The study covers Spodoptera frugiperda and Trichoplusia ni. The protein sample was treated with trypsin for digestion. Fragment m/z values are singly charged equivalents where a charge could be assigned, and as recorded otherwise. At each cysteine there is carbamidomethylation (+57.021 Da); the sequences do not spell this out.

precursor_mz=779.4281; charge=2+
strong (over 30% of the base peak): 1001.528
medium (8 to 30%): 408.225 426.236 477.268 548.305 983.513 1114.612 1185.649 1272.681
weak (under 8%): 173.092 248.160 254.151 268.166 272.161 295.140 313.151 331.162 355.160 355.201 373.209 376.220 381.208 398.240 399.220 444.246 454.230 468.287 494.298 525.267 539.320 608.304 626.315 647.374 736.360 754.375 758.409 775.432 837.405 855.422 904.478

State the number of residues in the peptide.
Number of residues: 15.

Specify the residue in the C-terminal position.
Lysine, K.

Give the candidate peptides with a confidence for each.
ATISALPEQVATQTK
Est. probability: 99%
Also possible: none in contention

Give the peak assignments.
b2+	173.092
y2+	248.160
int. ISA-H2O	254.151
b3-H2O+	268.166
int. ISA	272.161
int. TQT-H2O	313.151
int. TQT	331.162
int. PEQ	355.160
b4-H2O+	355.201
b4+	373.209
y3+	376.220
b5-H2O+	426.236
b5+	444.246
int. PEQV	454.230
y4+	477.268
int. PEQVA	525.267
b6-H2O+	539.320
y5+	548.305
int. PEQVAT	626.315
y6+	647.374
y7-NH3+	758.409
y7+	775.432
y8+	904.478
y9-H2O+	983.513
y9+	1001.528
y10+	1114.612
y11+	1185.649
y12+	1272.681

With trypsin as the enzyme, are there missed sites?
Zero.

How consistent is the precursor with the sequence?
The mass error is +0.4 ppm, as the calculated m/z is 779.4278.

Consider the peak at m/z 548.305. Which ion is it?
The m/z 548.305 peak is y5+, meaning the last 5 residues (ATQTK), charge 1+.